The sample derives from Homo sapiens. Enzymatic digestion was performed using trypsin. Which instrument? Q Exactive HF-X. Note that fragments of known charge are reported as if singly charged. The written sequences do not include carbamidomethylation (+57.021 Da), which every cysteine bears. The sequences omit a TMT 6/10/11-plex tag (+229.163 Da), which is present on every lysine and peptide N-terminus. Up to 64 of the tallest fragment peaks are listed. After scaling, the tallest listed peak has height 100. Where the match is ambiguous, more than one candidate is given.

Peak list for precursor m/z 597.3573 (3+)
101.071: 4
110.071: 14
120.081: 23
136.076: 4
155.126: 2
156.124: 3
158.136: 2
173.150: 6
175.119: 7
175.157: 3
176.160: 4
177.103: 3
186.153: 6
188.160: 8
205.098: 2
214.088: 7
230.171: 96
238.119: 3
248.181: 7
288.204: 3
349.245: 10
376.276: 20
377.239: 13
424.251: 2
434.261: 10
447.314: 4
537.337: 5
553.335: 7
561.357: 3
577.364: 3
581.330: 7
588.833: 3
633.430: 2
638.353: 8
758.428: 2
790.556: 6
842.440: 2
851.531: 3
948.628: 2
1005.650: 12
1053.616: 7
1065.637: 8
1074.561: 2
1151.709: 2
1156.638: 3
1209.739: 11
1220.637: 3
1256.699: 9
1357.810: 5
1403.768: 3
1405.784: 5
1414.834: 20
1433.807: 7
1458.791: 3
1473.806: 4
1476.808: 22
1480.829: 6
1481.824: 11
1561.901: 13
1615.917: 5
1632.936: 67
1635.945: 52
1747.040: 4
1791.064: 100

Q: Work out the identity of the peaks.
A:
mz,ion
230.171,tag ion
120.081,Imm-F
376.276,y1
377.239,b1
1005.650,y6
1209.739,y8
349.245,a1
434.261,b2
638.353,b4
553.335,a3
581.330,b3
790.556,y3
842.440,b6
948.628,y5

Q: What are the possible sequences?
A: FGFGFGGTGKK
Est. probability: 0.99

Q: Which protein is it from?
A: ATP-dependent RNA helicase DDX1 (DDX1, Q92499), residues 163 to 173.